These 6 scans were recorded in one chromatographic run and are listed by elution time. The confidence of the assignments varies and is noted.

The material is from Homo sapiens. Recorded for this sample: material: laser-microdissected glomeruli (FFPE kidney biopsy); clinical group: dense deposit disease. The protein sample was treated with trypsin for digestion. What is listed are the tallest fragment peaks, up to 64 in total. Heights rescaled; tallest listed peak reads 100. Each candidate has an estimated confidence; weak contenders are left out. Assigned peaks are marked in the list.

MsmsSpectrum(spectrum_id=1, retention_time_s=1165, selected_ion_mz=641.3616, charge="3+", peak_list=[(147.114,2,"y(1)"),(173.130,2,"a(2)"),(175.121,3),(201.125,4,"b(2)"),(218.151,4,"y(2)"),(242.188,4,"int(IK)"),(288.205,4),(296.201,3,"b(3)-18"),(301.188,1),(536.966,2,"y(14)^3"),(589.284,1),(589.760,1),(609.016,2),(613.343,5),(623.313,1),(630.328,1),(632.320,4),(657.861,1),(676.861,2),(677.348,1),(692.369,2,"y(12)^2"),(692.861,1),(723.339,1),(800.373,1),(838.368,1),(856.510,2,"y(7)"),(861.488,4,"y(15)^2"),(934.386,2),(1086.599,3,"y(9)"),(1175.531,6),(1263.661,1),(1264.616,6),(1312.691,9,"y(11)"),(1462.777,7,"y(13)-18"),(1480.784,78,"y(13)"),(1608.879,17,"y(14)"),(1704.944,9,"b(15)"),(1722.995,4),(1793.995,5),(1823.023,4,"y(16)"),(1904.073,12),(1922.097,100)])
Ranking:
#1 VTIKPAPETEK[+14.0157]RPQDAK | 70%
#2 VTIKPAPETEKRPQD[+14.0157]AK | 10%
#3 VTIKPAPETEKR[+14.0157]PQDAK | 5%

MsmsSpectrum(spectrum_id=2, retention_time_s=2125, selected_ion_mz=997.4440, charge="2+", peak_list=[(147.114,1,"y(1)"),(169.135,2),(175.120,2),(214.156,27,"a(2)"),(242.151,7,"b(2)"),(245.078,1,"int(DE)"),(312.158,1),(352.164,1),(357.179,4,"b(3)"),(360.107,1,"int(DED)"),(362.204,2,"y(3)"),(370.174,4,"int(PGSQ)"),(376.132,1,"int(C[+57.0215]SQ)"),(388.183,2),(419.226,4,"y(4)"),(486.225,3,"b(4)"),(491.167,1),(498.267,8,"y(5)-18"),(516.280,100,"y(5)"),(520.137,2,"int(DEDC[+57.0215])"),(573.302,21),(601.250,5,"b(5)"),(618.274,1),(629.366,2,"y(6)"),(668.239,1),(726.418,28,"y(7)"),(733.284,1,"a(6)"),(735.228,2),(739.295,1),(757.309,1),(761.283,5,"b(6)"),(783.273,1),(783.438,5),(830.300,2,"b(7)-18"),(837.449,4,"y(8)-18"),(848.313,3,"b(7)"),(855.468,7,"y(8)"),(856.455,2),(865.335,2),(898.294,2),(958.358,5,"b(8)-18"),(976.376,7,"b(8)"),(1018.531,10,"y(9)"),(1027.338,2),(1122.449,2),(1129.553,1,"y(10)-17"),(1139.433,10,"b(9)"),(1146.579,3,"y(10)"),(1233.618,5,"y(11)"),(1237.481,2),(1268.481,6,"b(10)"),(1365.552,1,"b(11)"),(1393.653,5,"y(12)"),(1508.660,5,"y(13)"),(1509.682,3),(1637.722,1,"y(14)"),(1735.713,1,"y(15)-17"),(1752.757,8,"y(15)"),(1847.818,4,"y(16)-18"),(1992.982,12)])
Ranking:
#1 [+57.0215]-AIDEDC[+57.0215]SQYEPIPGSQK | 70%

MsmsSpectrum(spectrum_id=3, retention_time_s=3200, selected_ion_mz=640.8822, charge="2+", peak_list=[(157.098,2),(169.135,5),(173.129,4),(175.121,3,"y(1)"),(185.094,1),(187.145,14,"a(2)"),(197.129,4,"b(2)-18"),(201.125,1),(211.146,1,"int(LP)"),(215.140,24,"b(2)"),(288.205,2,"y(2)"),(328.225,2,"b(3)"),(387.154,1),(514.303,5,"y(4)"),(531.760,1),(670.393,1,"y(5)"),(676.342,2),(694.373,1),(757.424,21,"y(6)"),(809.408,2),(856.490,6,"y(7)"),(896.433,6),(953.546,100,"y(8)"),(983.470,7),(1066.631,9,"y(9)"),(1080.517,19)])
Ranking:
#1 TLLPVSK[+27.9949]PEIR | 90%
Monoisotopic mass: 1279.7500 Da
Precursor mass error: -0.1 ppm
Intensity explained: 79%

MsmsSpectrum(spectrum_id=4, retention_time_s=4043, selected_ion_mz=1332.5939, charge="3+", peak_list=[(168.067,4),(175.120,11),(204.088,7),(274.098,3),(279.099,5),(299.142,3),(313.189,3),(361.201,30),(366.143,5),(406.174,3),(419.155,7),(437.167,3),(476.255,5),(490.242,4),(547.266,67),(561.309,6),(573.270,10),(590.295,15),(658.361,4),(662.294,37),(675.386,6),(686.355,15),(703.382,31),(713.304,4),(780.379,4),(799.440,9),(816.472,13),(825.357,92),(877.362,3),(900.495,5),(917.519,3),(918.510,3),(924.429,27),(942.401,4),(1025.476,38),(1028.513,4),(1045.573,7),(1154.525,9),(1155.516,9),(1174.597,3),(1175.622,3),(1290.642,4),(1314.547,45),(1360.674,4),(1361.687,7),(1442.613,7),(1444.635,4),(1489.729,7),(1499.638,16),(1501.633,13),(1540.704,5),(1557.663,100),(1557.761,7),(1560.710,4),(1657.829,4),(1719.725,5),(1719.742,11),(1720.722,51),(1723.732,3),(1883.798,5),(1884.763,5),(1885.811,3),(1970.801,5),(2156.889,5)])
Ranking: unknown

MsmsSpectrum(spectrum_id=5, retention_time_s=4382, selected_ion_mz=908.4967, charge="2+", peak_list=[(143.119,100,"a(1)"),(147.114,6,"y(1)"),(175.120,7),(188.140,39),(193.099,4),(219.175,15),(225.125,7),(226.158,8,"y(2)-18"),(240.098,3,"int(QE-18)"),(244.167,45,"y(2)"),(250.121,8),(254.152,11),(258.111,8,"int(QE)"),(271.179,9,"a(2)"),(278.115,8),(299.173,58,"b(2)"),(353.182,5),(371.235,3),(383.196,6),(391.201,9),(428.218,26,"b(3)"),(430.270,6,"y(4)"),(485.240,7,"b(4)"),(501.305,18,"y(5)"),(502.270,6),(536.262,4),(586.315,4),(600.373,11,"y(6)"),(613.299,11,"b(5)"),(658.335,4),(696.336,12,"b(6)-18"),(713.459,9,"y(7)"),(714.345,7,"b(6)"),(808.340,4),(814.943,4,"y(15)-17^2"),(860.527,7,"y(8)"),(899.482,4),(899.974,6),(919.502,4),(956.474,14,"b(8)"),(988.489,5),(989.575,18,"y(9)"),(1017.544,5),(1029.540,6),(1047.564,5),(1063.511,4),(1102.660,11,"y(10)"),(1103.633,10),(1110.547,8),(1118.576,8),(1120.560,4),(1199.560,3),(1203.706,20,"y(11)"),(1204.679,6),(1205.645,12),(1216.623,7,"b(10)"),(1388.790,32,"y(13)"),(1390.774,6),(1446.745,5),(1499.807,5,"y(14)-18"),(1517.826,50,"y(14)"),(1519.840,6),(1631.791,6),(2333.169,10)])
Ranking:
#1 [+57.0215]-LQEGQTLEFLVASVPK | 70%

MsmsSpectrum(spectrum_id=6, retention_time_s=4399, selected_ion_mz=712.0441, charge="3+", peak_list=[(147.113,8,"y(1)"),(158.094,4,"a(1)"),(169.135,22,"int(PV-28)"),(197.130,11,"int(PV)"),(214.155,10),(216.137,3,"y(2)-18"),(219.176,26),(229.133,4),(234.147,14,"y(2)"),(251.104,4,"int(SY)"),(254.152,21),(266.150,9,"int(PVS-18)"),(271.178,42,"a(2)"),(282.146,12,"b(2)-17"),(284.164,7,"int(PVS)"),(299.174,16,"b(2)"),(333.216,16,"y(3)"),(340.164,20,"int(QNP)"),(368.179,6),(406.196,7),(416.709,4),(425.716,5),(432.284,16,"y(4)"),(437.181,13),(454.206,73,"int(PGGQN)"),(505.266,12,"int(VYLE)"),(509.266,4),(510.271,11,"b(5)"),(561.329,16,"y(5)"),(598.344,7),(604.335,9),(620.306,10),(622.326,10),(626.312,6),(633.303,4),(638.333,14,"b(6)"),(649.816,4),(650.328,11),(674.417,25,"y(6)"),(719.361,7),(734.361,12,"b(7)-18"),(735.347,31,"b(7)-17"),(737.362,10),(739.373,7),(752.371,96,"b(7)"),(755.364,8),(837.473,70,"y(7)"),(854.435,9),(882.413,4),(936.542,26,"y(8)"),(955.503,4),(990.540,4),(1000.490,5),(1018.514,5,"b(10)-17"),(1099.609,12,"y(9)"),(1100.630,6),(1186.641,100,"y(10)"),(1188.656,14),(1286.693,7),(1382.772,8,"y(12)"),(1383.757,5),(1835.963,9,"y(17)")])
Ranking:
#1 [+57.0215]-QLPGGQNPVSYVYLEVVSK | 70%